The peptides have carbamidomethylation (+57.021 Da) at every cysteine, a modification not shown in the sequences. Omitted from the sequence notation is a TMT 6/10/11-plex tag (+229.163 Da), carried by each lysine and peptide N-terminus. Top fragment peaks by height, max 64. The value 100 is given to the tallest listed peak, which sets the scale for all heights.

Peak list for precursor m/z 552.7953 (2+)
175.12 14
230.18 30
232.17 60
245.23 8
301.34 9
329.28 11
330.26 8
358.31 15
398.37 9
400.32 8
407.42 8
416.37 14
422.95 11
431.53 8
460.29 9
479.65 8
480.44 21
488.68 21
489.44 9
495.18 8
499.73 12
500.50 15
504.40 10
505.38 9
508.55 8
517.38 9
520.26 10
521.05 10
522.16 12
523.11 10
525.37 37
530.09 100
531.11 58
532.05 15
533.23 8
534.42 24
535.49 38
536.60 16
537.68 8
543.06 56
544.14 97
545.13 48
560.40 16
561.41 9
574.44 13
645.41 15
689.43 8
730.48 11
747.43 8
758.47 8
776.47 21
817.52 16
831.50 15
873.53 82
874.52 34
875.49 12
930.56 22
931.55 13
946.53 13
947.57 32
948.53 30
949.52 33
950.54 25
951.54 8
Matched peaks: {"y1+ +R": 175.12, "y2+ +G": 232.17, "y4+ +AL": 416.37, "b3+ +DSQ": 560.40, "b4+ +E": 689.43, "b6+ +AL": 873.53, "b7+ +G": 930.56, "parent-H2O++": 544.14, "b6+ isotope": 874.52, "b7+ isotope": 931.55}
Top hit: DSQEALGR
Confidence: 50%
Not ruled out: QGTEIDGR (confidence 10%)

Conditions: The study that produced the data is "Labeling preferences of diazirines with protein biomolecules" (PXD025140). Sample origin: Homo sapiens. Recorded for this sample: strain: SK-N-SH; material: cells; extract: streptavidin enrichment of probe-labelled proteins, tryptic peptides; fraction: fraction 1. The sample was digested using trypsin. Fragmentation by CID; spectra measured on Orbitrap Fusion. MS2 resolution: low (0.5 m/z tolerance).